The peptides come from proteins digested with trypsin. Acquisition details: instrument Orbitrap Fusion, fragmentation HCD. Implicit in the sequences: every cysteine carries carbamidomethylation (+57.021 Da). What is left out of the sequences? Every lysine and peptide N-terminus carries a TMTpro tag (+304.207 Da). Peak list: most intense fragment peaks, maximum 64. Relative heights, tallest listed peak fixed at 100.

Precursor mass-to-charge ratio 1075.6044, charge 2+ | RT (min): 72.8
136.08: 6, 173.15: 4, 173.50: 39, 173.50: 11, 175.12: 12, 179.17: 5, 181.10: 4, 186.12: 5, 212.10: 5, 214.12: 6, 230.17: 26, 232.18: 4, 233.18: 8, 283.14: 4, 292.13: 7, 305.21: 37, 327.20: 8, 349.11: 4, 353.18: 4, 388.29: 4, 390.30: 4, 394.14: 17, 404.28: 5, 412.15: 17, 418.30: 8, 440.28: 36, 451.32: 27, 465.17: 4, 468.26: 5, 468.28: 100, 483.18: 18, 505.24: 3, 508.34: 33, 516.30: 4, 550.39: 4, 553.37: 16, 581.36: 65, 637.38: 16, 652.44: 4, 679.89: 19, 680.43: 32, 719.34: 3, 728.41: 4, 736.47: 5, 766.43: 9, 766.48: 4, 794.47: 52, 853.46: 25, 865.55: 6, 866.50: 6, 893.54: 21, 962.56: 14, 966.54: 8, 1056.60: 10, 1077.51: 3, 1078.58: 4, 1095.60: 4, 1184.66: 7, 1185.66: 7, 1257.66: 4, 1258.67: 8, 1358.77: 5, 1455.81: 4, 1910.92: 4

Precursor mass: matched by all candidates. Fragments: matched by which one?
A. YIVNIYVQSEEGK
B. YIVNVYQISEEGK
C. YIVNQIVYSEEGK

Answer: B

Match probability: 0.99
Labelled peaks:
| m/z | ion |
|---|---|
| 451.32 | y1 |
| 508.34 | y2 |
| 637.38 | y3 |
| 766.43 | y4 |
| 853.46 | y5 |
| 966.54 | y6 |
| 1257.66 | y8 |
| 468.28 | b1 |
| 581.36 | b2 |
| 680.43 | b3 |
| 794.47 | b4 |
| 893.54 | b5 |
| 1056.60 | b6 |
| 1184.66 | b7 |
| 440.28 | a1 |
| 553.37 | a2 |
| 652.44 | a3 |
| 766.48 | a4 |
| 865.55 | a5 |
| 186.12 | int VN-CO |
| 214.12 | int VN |
| 292.13 | int YQ |
| 327.20 | int IVN |
| 505.24 | int NVYQ |
| 136.08 | imm(Y) |
| 305.21 | cleaved tag |
| 1185.66 | b7 isotope |